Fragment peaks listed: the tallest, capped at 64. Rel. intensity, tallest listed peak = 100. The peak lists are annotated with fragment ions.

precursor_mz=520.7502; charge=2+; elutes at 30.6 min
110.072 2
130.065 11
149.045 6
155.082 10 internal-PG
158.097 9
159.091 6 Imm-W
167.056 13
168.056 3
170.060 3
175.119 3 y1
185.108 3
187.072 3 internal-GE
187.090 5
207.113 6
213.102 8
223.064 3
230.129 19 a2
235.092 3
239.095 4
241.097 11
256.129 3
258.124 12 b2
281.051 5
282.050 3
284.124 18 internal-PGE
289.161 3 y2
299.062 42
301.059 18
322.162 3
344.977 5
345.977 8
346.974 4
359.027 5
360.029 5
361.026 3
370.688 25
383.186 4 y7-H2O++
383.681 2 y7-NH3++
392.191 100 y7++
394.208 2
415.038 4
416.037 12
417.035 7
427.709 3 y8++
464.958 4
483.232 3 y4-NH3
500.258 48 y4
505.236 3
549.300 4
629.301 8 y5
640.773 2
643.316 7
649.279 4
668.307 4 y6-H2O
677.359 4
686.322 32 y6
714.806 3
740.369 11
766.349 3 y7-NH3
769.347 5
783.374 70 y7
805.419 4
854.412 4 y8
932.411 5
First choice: WAPGEPNNR
Est. probability: 0.99
Modifications: none | Chemical formula: C45H65N15O14 | Calculated monoisotopic mass: 1039.4835 Da | Bond coverage: 7 of 8 | Source protein: E-selectin (SELE, P16581) | Residues: 97-105 | Species: Homo sapiens | Precursor neutral mass: 1039.486 Da | Residues the ladder does not order: P6-N7

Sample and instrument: Taxonomy: Homo sapiens. The fragments were produced by HCD.